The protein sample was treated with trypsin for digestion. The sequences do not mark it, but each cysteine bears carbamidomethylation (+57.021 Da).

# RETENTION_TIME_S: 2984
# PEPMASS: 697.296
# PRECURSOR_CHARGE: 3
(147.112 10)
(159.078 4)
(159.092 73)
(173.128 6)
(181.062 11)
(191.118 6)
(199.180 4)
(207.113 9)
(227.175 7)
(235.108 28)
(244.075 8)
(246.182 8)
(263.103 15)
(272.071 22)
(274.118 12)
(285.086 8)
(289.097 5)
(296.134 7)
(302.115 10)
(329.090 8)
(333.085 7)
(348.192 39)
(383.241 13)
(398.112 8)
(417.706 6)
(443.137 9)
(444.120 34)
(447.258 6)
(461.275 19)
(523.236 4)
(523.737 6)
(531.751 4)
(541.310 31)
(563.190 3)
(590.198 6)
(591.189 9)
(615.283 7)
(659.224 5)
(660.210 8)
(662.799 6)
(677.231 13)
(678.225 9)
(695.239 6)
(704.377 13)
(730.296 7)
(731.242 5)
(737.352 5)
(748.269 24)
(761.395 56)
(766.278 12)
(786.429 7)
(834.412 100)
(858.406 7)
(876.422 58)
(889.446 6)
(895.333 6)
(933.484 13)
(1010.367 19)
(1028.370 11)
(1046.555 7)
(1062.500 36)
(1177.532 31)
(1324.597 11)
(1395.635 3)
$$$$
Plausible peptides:
  QCGDFSAFDWDGYGTHVK: confident
PTMs: only the fixed ones | Chemical formula: C93H124N24O30S | Theoretical neutral mass: 2088.8636 Da | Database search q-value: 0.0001 | Taxon: Homo sapiens | Residues the ladder does not order: Q1-C2, G3-S6, G14-T15
Peak labels: y1 at 147.112 | SA internal at 159.078 | immonium W at 159.092 | FS-CO internal at 207.113 | FS internal at 235.108 | y2 at 246.182 | DF internal at 263.103 | b2-NH3 at 272.071 | DW-CO internal at 274.118 | b2 at 289.097 | GTH internal at 296.134 | DW internal at 302.115 | b3-NH3 at 329.090 | CGD internal at 333.085 | y3 at 383.241 | b4-H2O at 443.137 | b4-NH3 at 444.120 | y9-NH3++ at 523.236 | y9++ at 531.751 | y5 at 541.310 | b5-H2O at 590.198 | b5-NH3 at 591.189 | y11++ at 662.799 | b6-H2O at 677.231 | b6-NH3 at 678.225 | y6 at 704.377 | b7-H2O at 748.269 | y7 at 761.395 | b7 at 766.278 | y8-H2O at 858.406 | y8 at 876.422 | b8-H2O at 895.333 | b9-H2O at 1010.367 | b9 at 1028.370 | y9 at 1062.500 | y10 at 1177.532 | y11 at 1324.597 | y12 at 1395.635